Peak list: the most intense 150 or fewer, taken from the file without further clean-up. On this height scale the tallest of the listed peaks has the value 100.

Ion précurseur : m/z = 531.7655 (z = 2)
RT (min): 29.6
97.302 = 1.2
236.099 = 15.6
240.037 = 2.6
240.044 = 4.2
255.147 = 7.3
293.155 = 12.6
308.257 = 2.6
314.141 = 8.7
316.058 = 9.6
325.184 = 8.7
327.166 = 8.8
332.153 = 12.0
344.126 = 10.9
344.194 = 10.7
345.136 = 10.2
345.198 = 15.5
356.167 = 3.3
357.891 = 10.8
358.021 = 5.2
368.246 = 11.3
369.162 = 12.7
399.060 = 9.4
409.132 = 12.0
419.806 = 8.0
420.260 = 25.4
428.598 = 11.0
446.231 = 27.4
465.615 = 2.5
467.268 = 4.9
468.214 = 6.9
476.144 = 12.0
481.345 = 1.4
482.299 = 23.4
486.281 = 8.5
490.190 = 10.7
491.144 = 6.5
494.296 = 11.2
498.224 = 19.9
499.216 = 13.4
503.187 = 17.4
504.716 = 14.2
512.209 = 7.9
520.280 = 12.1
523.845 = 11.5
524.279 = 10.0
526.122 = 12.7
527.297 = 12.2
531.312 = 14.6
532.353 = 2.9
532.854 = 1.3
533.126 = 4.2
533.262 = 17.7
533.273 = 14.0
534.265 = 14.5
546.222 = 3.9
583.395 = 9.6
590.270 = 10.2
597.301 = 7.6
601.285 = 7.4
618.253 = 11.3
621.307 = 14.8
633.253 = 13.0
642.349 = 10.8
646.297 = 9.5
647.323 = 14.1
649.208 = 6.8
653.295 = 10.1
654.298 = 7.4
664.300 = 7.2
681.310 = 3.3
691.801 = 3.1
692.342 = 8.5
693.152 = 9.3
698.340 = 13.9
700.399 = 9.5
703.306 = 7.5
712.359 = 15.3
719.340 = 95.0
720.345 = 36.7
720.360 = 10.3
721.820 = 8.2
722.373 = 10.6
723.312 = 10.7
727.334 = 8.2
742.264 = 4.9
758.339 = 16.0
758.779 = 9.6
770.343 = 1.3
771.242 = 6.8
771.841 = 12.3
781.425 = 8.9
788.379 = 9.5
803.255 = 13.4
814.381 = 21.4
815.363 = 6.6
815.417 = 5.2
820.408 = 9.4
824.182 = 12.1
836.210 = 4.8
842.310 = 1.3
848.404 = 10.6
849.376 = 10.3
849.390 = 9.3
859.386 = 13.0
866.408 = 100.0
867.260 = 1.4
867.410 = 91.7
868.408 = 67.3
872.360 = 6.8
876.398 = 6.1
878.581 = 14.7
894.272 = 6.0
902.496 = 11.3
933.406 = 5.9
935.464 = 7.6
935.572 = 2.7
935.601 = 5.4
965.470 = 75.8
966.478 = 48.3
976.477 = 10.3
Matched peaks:
- 446.23: y4
- 719.34: y6
- 866.41: y7
- 965.47: y8
- 344.19: b3
- 332.15: y3-NH3
- 848.40: y7-H2O
- 849.38: y7-NH3
- 720.35: y6 iso1
- 867.41: y7 iso1
- 868.41: y7 iso2
- 966.48: y8 iso1
Top candidate: PVFWSPSSR
Match probability: 0.95
Not ruled out: -
Modified residues: none
Molecular formula: C50H71N13O13
Precursor mass error: -12.2 ppm
Share of listed intensity explained: 36%

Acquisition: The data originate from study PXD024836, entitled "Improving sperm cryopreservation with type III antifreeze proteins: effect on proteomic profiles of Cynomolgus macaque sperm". Conditions of this sample: organism: Macaca fascicularis; material: sperm. Digestion was done with trypsin. Which instrument? timsTOF Pro.